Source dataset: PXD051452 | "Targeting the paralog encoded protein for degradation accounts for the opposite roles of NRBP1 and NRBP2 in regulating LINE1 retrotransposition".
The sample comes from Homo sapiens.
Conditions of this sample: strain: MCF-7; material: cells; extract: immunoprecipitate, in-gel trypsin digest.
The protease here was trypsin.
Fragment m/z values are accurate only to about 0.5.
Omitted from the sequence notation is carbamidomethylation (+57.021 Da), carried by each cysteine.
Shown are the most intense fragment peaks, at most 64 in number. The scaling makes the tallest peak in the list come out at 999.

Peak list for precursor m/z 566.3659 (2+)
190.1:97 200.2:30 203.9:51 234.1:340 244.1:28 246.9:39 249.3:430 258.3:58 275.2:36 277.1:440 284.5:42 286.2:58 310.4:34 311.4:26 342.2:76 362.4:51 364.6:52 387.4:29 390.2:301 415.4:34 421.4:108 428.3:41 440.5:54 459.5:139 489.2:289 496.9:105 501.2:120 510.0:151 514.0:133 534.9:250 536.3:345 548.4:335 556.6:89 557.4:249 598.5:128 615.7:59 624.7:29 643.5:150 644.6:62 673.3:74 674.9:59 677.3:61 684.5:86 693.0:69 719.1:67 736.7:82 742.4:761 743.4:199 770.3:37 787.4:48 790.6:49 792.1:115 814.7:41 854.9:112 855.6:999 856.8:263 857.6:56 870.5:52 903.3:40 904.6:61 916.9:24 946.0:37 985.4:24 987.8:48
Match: (+26)-LHIVALIAQK - leaning
Peaks accounted for: a2 = 249.3, y2 = 275.2, b2 = 277.1, b3 = 390.2, y8^2+ = 428.3, y4 = 459.5, b4 = 489.2, y9^2+ = 496.9, prec-H2O^2+ = 557.4, y6 = 643.5, y6 iso1 = 644.6, y7 = 742.4, y7 iso1 = 743.4, y8 = 855.6